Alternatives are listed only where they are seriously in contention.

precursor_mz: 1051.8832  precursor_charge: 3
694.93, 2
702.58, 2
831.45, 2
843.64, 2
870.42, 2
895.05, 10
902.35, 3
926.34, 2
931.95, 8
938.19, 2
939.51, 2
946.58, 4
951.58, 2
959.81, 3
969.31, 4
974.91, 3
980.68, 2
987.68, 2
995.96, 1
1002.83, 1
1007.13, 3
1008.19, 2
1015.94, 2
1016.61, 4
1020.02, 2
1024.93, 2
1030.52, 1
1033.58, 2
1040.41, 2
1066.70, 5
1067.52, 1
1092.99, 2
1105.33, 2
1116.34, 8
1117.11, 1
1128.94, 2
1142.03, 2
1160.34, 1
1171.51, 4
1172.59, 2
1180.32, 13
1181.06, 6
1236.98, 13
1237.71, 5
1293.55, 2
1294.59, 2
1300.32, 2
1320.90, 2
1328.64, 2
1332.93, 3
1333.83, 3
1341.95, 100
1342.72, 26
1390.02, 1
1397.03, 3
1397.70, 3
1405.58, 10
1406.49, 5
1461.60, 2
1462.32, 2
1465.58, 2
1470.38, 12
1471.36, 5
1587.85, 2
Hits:
* TLEQPIIQVTEVNATKNEAQDENQITVK (0.99)
PTMs: none
Calculated mass: 3152.6201 Da
Matched intensity: 56%
Cleavages seen: 10 of 27
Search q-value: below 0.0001
Peak assignments:
694.93, 2 "?"
702.58, 2 "y6+"
831.45, 2 "?"
843.64, 2 "?"
870.42, 2 "?"
895.05, 10 "y24+++"
902.35, 3 "?"
926.34, 2 "?"
931.95, 8 "?"
938.19, 2 "?"
939.51, 2 "?"
946.58, 4 "y8+"
951.58, 2 "?"
959.81, 3 "?"
969.31, 4 "?"
974.91, 3 "?"
980.68, 2 "y26+++"
987.68, 2 "?"
995.96, 1 "?"
1002.83, 1 "?"
1007.13, 3 "y18-H2O++"
1008.19, 2 "?"
1015.94, 2 "y18++"
1016.61, 4 "?"
1020.02, 2 "?"
1024.93, 2 "?"
1030.52, 1 "?"
1033.58, 2 "?"
1040.41, 2 "?"
1066.70, 5 "y19++"
1067.52, 1 "?"
1092.99, 2 "?"
1105.33, 2 "?"
1116.34, 8 "y20++"
1117.11, 1 "?"
1128.94, 2 "?"
1142.03, 2 "?"
1160.34, 1 "?"
1171.51, 4 "?"
1172.59, 2 "?"
1180.32, 13 "y21++"
1181.06, 6 "?"
1236.98, 13 "y22++"
1237.71, 5 "?"
1293.55, 2 "?"
1294.59, 2 "?"
1300.32, 2 "?"
1320.90, 2 "?"
1328.64, 2 "?"
1332.93, 3 "?"
1333.83, 3 "b12-H2O+"
1341.95, 100 "y24++"
1342.72, 26 "?"
1390.02, 1 "?"
1397.03, 3 "?"
1397.70, 3 "?"
1405.58, 10 "y25++"
1406.49, 5 "?"
1461.60, 2 "?"
1462.32, 2 "?"
1465.58, 2 "?"
1470.38, 12 "y26++"
1471.36, 5 "?"
1587.85, 2 "?"

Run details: Organisms in this study: Bathymodiolus thermophilus and Bathymodiolus azoricus. Sample details: material: gill tissue. The peptides come from proteins digested with trypsin. Expect fragment mass errors of up to 0.5 m/z.